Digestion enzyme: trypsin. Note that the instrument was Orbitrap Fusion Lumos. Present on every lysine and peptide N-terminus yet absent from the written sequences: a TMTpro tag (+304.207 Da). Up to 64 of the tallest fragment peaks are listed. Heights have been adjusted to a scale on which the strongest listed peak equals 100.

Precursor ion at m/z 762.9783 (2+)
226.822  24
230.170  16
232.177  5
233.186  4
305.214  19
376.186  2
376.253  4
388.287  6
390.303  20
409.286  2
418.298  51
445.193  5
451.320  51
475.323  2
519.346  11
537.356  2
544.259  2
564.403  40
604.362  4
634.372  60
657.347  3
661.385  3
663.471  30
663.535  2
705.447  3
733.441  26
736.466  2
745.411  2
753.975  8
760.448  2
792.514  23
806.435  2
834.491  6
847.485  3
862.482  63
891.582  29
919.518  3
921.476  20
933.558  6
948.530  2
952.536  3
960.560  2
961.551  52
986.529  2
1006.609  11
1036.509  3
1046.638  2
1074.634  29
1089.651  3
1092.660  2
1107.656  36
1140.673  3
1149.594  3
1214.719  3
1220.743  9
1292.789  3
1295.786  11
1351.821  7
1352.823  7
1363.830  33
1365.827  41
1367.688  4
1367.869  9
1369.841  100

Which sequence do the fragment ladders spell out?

The uncharged mass of the precursor at m/z 762.9783 (2+) is 1523.942 Da.

Take water plus a proton (19.018) as the start and read the y series from the C-terminus:
y1 451.320: +432.302 = K(+304.21)
y2 564.403: +113.083 = L/I
y3 663.471: +99.068 = V
y4 792.514: +129.043 = E
y5 891.582: +99.068 = V
y6 1006.609: +115.027 = D
y7 1107.656: +101.047 = T
From the last y ion to the intact peptide (MH+): 417.29 = L/I with the terminal +304.21

b-ion ladder, read starting at the N-terminus, from a single proton (1.007):
b1 418.298: +417.291 = L/I with the terminal +304.21
b2 519.346: +101.048 = T
b3 634.372: +115.026 = D
b4 733.441: +99.069 = V
b5 862.482: +129.041 = E
b6 961.551: +99.069 = V
b7 1074.634: +113.083 = L/I
Whole peptide (MH+, less water) minus the last b ion: 432.30 = K(+304.21)

The matched peptide reads ITDVEVLK and has a calculated mass of 1523.942 Da. Telling L from I takes more than these masses.

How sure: 99%
Matched peaks: b5 862.482, b3 634.372, b6 961.551, b1 418.298, y1 451.320, y2 564.403, y7 1107.656, y3 663.471, y5 891.582, b7 1074.634, b4 733.441, y4 792.514, a1 390.303, tag ion 305.214, y6 1006.609, b2 519.346, precursor-H2O++ 753.975, a5 834.491, a6 933.558, int TDVE 445.193, a4 705.447, y7-H2O 1089.651, a7 1046.638